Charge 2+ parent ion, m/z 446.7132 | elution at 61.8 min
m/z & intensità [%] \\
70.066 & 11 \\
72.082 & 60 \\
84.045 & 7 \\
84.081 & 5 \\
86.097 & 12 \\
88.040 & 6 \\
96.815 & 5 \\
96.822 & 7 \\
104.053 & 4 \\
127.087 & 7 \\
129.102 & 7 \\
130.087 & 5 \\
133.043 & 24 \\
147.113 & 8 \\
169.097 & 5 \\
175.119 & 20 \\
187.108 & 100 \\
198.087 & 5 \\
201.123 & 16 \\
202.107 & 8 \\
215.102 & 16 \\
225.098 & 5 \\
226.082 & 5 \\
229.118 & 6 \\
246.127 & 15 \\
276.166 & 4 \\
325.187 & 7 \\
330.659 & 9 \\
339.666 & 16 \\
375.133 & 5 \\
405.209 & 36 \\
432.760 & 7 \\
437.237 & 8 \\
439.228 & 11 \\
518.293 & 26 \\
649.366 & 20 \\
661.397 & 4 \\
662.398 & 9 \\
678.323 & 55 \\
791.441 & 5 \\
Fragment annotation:
m/z 175.12: y1 +R
m/z 405.21: y3 +TE
m/z 518.29: y4 +I
m/z 678.32: y5 +C(+57.02)
m/z 339.67: y5(2+)
m/z 215.10: b2 +DV
m/z 375.13: b3 +C(+57.02)
m/z 330.66: y5-18(2+)
m/z 88.04: a1
m/z 187.11: a2
m/z 72.08: Imm-V
m/z 84.05: Imm-E-18
m/z 86.10: Imm-L/I
m/z 133.04: Imm-C(cam)
Best candidate: DVC(+57.02)ITER
Estimated confidence: probable
Other candidates: -
Modified residues: carbamidomethylation on C3 | Formula: C35H61N11O14S | Calculated monoisotopic mass: 891.4120 Da | Precursor error: -0.2 ppm | Observed mass: 891.412 Da | Residues the ladder does not order: D1-V2, T5-E6

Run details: Conditions of this sample: organism: Synechococcus; treatment: uninfected. Peptides were generated by digestion with trypsin. The mass spectrometer used was Q Exactive, with HCD as the fragmentation method.